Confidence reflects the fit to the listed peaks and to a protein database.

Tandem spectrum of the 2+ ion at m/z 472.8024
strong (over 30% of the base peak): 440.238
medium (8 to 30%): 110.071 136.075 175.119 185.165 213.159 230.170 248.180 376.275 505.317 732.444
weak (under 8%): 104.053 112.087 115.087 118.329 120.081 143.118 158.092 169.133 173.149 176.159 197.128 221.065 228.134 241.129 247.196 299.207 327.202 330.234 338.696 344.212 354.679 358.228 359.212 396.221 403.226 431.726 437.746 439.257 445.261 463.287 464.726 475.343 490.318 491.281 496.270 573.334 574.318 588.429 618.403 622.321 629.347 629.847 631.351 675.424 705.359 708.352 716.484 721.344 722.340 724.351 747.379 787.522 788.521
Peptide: IVGGLEK(+229.16) (prob. 0.99)
PTMs: a TMT 6/10/11-plex tag on K7
Elemental formula: C40[13C]4H78N9[15N]O12
Error: -0.3 ppm
Intensity explained: 30%
Bond coverage: 5 of 6
From protein: ATP-dependent zinc metalloprotease FtsH (ftsH, A0A6P1ZDY7)
Residues: 415-421
Species: Oceanidesulfovibrio marinus
Observed mass: 943.590 Da
Residues whose order the peaks leave open: I1-V2
Assigned peaks: y1 (376.275), y2 (505.317), y3 (618.403), y4 (675.424), y5 (732.444), b2 (213.159), b4 (327.202), a2 (185.165), a4 (299.207), internal GGL (228.134), intact tag (230.170)

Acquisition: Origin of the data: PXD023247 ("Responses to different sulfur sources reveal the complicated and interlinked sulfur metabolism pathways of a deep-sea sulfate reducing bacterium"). The sample was prepared from Oceanidesulfovibrio marinus. Digestion was done with trypsin. Measured on Q Exactive Plus (HCD).